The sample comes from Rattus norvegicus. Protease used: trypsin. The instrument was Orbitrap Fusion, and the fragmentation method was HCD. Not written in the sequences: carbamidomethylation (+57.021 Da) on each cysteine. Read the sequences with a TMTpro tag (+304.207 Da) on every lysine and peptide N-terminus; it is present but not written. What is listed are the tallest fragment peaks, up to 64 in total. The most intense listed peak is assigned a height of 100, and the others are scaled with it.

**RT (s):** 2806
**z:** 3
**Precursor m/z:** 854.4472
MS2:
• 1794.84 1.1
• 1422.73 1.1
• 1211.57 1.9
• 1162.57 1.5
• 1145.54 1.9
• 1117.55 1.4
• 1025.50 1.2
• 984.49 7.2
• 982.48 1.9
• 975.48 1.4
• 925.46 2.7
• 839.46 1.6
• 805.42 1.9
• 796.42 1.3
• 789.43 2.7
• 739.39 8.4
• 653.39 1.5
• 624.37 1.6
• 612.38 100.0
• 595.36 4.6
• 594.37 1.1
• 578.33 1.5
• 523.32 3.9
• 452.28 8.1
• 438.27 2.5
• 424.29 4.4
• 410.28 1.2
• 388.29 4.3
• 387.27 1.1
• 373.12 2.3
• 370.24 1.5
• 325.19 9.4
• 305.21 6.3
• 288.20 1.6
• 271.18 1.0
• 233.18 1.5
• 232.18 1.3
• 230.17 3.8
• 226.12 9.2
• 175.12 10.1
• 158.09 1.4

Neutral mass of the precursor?
2560.320 Da, obtained as 3 × (m/z − 1.00728).

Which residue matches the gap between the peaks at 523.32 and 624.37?
The separation is 101.05, consistent with threonine (T) at residue mass 101.05.

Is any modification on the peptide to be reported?
No, none.

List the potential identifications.
FATDGEGYKPCDPQVIR
Certainty: secure, 99%

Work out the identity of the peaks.
158.09 y1-NH3+, 175.12 y1+, 226.12 internal PQ, 271.18 y2-NH3+, 288.20 y2+, 305.21 cleaved tag, 325.19 internal PQV, 370.24 y3-NH3+, 373.12 internal PCD, 387.27 y3+, 424.29 a1+, 438.27 internal PQVI, 452.28 b1+, 523.32 b2+, 595.36 y5-NH3+, 612.38 y5+, 624.37 b3+, 653.39 internal GYK, 739.39 b4+, 789.43 b9++, 796.42 b5+, 805.42 internal KPCD, 925.46 b6+, 975.48 b12++, 982.48 b7+, 984.49 y8+, 1117.55 a8+, 1145.54 b8+

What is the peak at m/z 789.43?
Peak at m/z 789.43, assigned b9++: the first 9 residues (FATDGEGYK), charge 2+.

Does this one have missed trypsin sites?
Count: 0.

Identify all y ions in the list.
y1, y2, y3, y5 and y8.